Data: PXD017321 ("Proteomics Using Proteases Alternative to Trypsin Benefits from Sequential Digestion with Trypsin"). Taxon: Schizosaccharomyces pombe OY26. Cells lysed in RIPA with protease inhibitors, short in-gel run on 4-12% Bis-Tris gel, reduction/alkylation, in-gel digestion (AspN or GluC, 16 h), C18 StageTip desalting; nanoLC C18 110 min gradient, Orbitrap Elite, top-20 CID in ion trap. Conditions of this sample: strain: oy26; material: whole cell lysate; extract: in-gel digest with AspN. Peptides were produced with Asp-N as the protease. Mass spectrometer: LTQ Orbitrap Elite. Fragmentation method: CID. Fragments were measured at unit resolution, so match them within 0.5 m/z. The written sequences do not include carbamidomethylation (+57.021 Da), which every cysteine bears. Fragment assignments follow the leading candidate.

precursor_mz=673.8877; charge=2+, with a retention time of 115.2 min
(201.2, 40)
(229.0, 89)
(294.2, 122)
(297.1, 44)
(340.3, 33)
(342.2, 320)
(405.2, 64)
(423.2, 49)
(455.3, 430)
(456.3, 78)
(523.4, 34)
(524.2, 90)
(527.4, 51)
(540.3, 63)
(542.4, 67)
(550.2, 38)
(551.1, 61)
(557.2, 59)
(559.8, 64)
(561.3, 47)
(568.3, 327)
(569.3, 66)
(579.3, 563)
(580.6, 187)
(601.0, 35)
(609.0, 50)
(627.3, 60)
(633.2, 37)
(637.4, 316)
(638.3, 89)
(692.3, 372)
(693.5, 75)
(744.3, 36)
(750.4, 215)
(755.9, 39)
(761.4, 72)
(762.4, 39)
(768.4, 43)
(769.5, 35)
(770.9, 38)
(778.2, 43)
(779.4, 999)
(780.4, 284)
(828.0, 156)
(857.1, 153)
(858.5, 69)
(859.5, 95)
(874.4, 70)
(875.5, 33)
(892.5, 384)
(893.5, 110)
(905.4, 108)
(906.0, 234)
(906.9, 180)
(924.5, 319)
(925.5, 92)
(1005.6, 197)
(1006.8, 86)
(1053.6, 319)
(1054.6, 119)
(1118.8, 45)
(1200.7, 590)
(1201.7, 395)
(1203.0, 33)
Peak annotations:
mz,ion
294.2,y2
423.2,y3
579.3,y4
692.3,y5
779.4,y6
892.5,y7
1005.6,y8
1118.8,y9
559.8,y9^2+
229.0,b2
342.2,b3
455.3,b4
568.3,b5
768.4,b7
924.5,b8
1053.6,b9
1200.7,b10
405.2,y3-H2O
561.3,y4-H2O
761.4,y6-H2O
874.4,y7-H2O
637.4,b6-H2O
750.4,b7-H2O
201.2,a2
456.3,b4 13C
569.3,b5 13C
638.3,b6-H2O 13C
693.5,y5 13C
780.4,y6 13C
893.5,y7 13C
925.5,b8 13C
1006.8,y8 13C
1054.6,b9 13C
1201.7,b10 13C
Matches:
* DIILLSLREFQ (almost certain)
Precursor mass error: +0.2 ppm
Explained intensity: 77%
Backbone bonds with an ion: 9 of 10
Source protein: Eukaryotic translation initiation factor 1A (tif11, P55877)
Taxon: Schizosaccharomyces pombe
Measured neutral mass: 1345.761 Da
Residues whose order the peaks leave open: D1-I2